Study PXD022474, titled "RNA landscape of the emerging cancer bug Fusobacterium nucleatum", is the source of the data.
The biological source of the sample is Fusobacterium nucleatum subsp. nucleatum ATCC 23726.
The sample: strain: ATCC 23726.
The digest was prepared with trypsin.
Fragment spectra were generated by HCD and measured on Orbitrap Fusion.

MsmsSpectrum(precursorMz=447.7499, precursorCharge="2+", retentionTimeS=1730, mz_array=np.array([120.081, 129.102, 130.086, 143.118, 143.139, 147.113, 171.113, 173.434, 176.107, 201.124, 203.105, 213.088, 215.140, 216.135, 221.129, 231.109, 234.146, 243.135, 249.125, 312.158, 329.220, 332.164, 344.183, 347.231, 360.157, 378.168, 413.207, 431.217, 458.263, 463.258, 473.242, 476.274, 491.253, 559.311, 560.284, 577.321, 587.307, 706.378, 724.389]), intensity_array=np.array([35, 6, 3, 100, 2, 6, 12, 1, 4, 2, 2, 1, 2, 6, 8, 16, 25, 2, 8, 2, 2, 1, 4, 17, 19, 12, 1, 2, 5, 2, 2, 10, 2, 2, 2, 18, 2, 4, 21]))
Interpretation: GIFTELSK [very high]
Chemical formula: C41H67N9O13 | Error: -0.7 ppm | Share of listed intensity explained: 89% | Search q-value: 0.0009 | Protein: Phenylalanine--tRNA ligase alpha subunit (pheS, Q8RHB4) | Protein positions: 37-44 | Species: Fusobacterium nucleatum | Observed mass: 893.485 Da | Order not shown by the fragments: G1-I2
What each peak is: {"a2": 143.118, "imm F": 120.081, "y2": 234.146, "y6": 724.389, "int FTE-H2O": 360.157, "y5": 577.321, "y3": 347.231, "int FTE": 378.168, "b2": 171.113, "y4": 476.274, "int FT": 249.125, "int FT-CO": 221.129, "y1": 147.113, "y1-H2O": 129.102, "y2-H2O": 216.135, "y4-H2O": 458.263, "int TEL": 344.183, "y6-H2O": 706.378, "y1-NH3": 130.086, "int IFTE": 491.253, "int TELS": 431.217, "y5-H2O": 559.311, "int EL": 243.135, "int LS": 201.124, "y3-H2O": 329.220, "int EL-CO": 215.140}